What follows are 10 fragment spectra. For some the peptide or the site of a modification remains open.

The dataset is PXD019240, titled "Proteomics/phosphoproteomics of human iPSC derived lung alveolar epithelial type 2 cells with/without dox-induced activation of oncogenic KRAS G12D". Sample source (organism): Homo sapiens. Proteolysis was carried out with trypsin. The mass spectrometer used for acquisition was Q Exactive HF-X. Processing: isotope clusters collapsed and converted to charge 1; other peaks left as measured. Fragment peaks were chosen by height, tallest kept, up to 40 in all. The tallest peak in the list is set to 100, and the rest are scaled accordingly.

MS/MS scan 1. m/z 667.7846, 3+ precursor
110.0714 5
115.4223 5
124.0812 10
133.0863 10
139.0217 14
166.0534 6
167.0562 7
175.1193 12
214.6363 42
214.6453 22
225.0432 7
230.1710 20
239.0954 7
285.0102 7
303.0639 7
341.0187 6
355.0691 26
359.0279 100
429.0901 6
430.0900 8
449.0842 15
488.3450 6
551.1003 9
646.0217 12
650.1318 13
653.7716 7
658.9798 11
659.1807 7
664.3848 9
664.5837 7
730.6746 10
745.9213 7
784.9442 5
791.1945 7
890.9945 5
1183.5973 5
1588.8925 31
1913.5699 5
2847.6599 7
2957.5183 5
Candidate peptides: not identified

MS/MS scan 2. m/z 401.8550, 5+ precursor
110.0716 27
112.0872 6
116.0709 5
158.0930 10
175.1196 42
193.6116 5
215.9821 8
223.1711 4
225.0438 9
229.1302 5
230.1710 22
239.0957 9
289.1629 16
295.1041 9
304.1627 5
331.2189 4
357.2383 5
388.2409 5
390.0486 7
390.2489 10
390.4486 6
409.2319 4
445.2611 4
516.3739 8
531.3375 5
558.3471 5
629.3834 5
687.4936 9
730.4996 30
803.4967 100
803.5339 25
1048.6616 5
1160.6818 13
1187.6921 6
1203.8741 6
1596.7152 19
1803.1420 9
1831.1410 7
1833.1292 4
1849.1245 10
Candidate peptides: no confident match

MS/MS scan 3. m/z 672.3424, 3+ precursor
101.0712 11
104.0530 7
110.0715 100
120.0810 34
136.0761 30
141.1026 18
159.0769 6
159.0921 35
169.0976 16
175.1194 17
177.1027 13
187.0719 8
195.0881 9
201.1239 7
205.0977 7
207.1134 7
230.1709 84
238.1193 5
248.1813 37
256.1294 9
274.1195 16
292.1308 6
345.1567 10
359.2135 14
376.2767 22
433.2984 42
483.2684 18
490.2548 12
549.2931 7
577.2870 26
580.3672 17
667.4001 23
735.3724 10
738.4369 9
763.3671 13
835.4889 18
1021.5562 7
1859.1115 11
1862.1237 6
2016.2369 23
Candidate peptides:
1. [TMT6plex]-EGPNYQWM[Oxidation]PFSGK[TMT6plex]: 0.50
2. none of these: 0.50
Interpreted peaks: 101.0712 imm Q, 104.0530 imm M, 120.0810 imm F, 136.0761 imm Y, 159.0921 imm W, 230.1709 cleaved tag, 274.1195 int(FSG-H2O), 292.1308 int(FSG), 359.2135 b1+, 376.2767 y1+, 433.2984 y2+, 549.2931 y7++, 667.4001 y4+

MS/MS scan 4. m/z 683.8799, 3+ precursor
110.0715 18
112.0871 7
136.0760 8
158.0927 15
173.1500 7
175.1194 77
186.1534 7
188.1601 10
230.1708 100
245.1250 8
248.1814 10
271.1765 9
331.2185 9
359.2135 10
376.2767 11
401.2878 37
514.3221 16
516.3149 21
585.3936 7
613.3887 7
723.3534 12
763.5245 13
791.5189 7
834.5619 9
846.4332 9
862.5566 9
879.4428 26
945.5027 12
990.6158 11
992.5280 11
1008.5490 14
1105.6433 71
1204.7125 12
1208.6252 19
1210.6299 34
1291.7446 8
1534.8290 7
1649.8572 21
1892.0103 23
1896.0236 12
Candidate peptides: unidentified

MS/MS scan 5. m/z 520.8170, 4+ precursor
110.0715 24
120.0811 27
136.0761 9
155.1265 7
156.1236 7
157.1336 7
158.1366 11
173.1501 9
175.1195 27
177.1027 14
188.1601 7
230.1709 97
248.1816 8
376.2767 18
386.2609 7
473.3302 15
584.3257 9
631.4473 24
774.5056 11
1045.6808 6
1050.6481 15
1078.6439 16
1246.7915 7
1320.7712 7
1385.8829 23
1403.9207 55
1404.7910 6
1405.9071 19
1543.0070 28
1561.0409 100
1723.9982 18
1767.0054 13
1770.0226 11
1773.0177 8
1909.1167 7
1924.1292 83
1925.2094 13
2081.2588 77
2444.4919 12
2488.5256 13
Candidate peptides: unassigned

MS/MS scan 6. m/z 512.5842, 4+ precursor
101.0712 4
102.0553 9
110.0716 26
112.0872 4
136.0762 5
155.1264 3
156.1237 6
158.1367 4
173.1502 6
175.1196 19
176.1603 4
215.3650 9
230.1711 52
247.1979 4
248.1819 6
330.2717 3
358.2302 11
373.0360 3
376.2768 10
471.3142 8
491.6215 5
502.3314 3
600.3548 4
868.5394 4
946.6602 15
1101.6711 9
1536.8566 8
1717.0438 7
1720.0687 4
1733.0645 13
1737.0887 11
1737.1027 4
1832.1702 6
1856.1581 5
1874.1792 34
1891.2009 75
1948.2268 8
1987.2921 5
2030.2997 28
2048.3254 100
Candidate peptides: unknown

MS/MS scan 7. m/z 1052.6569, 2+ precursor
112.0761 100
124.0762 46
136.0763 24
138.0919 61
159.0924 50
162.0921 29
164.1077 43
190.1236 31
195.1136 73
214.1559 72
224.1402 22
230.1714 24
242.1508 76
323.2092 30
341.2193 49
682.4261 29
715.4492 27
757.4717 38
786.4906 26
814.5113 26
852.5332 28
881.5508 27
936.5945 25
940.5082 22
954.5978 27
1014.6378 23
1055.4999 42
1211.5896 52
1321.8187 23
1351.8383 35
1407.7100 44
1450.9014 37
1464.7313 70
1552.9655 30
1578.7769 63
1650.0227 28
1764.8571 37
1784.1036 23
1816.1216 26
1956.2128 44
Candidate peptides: no reliable match

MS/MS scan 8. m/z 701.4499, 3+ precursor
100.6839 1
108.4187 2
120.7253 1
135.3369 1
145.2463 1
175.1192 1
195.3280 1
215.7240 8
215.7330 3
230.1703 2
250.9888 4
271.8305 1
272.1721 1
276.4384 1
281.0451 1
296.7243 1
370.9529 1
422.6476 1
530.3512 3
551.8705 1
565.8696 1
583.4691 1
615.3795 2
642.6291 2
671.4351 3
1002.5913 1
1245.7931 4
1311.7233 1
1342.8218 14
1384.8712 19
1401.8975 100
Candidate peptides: unidentified

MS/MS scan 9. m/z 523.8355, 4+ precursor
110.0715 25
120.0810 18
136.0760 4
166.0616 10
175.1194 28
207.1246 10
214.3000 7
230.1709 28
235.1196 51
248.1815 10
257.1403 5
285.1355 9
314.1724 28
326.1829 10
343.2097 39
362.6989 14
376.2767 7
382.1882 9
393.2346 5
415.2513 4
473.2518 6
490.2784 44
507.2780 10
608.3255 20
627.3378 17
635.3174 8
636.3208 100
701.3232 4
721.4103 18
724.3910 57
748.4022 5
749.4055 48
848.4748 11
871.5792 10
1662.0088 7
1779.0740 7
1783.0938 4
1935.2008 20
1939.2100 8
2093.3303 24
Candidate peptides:
1. [TMT6plex]-GK[TMT6plex]LNITSLQFK[TMT6plex]R: 0.50
2. none of these: 0.50
Interpreted peaks: 120.0810 imm F, 175.1194 y1+, 230.1709 cleaved tag, 871.5792 b4+

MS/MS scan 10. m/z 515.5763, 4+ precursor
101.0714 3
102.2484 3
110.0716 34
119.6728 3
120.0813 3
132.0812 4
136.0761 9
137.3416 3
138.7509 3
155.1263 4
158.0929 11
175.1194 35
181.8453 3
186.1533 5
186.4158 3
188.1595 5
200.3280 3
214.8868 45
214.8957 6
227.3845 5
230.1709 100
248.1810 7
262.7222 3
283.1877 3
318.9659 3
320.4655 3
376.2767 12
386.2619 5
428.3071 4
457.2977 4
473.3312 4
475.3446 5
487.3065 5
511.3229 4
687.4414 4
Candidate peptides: unknown